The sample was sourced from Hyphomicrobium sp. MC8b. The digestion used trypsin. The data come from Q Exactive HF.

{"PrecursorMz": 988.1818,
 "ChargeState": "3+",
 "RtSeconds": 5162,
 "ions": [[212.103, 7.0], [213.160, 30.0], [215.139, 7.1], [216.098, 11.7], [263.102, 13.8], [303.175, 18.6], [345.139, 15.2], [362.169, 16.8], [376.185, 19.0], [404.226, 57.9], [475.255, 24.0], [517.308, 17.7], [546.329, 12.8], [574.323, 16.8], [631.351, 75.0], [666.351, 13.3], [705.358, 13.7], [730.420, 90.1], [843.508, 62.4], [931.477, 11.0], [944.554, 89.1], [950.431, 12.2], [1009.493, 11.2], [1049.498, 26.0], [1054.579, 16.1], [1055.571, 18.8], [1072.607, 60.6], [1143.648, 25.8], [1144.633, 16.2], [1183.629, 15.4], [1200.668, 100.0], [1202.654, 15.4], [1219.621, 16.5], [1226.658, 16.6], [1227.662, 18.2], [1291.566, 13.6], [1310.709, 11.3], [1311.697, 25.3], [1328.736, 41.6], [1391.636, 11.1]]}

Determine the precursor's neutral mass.
First m/z − 1.00728, then × 3: 2961.524 Da.

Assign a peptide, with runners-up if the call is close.
- VLFDVMSQEITSNGLQGAQTLVNITQR | very strong, 99%

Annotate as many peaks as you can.
213.160 b2+
215.139 int. IT
216.098 int. SQ
263.102 int. FD
303.175 y2+
345.139 int. SQE
362.169 int. FDV
376.185 int. LFD
404.226 y3+
475.255 b4+
517.308 y4+
546.329 a5+
574.323 b5+
631.351 y5+
705.358 b6+
730.420 y6+
843.508 y7+
944.554 y8+
1049.498 b9+
1072.607 y9+
1143.648 y10+
1200.668 y11+
1310.709 y12-H2O+
1311.697 y12-NH3+
1328.736 y12+